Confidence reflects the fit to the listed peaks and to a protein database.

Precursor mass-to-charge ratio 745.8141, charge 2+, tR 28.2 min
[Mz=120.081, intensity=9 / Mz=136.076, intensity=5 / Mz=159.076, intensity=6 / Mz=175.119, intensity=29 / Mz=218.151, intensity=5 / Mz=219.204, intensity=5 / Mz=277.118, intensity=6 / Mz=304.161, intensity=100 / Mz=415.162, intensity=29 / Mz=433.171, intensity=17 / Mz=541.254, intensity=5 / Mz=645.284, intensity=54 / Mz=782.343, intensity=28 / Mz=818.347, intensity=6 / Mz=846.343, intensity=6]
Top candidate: [Gln->pyro-Glu]-QYGTFEHPEDER
Est. probability: 0.90
Alternative assignments: none
Modifications: cyclisation to pyroglutamate on the N-terminus
Calculated mass: 1489.6110 Da
Intensity explained: 95%
From protein: adenosine deaminase (AFUA_3G15090, Q4WZ26)
Residues: 85-96
Measured neutral mass: 1489.614 Da
Matched peaks: imm. F (120.081), imm. Y (136.076), internal GT (159.076), y1 (175.119), internal FE (277.118), y2 (304.161), b4-18 (415.162), b4 (433.171), y5 (645.284), y6 (782.343), a7 (818.347), b7 (846.343)

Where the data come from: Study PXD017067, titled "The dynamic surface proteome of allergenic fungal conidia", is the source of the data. The sample: material: resting conidia. The digestion used trypsin. Instrument used: Q Exactive.